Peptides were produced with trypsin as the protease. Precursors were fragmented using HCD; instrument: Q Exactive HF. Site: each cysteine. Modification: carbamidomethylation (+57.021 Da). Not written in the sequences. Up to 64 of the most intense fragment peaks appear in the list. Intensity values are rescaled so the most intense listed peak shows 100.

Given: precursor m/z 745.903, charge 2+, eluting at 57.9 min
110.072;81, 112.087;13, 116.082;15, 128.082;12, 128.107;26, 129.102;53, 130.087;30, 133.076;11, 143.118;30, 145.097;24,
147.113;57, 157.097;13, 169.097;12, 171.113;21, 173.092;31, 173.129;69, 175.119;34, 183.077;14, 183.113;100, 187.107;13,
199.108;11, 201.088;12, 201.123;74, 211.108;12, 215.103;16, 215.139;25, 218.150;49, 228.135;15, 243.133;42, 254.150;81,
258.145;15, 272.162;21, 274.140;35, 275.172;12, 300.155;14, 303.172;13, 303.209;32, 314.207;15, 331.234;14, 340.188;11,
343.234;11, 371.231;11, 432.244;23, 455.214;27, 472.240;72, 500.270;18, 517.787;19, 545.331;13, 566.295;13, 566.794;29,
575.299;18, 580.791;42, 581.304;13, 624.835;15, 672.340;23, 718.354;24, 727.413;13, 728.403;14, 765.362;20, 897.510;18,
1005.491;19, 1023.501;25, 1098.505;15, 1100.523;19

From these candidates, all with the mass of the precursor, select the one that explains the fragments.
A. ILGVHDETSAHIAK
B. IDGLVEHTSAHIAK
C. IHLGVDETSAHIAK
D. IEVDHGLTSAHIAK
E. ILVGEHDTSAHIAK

Answer: D (IEVDHGLTSAHIAK).

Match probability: 0.99
Peak assignments: [(110.072, "imm(H)"), (129.102, "y1-H2O"), (130.087, "y1-NH3"), (147.113, "y1"), (201.123, "y2-NH3"), (215.139, "a2"), (218.150, "y2"), (243.133, "b2"), (254.150, "int. GLT-H2O"), (272.162, "int. GLT"), (314.207, "a3"), (331.234, "y3"), (517.787, "y10++"), (566.295, "y11-H2O++"), (566.794, "y11-NH3++"), (575.299, "y11++"), (580.791, "b11++"), (624.835, "y12++"), (727.413, "y7"), (897.510, "y9"), (1005.491, "b10-H2O"), (1023.501, "b10")]